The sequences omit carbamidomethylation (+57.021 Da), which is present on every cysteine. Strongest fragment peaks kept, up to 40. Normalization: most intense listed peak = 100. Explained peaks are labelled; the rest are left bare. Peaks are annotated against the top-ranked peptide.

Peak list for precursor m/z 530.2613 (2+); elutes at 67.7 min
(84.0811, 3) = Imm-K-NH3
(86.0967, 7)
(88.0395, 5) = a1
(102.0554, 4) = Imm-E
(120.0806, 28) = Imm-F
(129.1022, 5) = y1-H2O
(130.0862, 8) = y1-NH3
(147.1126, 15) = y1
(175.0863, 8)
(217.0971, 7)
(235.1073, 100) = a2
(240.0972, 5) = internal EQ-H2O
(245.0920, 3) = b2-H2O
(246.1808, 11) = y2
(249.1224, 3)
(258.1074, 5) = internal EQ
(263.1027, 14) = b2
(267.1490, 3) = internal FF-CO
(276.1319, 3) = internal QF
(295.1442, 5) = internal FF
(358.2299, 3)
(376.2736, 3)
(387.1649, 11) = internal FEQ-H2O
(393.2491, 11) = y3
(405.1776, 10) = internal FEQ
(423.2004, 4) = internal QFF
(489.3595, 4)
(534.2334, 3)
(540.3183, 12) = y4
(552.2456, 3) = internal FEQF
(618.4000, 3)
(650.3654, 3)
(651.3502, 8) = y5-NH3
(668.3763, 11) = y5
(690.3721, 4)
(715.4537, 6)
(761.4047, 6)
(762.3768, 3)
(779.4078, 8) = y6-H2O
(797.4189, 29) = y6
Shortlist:
* DFEQFFVK - secure, 99%
Calculated mass: 1058.5073 Da; Mass error: +0.7 ppm; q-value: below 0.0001; Protein's organism: Sordaria macrospora; Precursor neutral mass: 1058.508 Da; Stretches of unproven order: D1-F2

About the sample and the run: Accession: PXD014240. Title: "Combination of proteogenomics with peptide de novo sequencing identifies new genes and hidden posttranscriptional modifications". The sample was obtained from Sordaria macrospora. Sample details: strain: R19027 (wild type); genotype: wild type; genome: PRJNA391581; material: mycelium; time: 7 days; medium: BMM liquid medium; method: trypsin digestion, pH 8. Enzyme used for proteolysis: trypsin.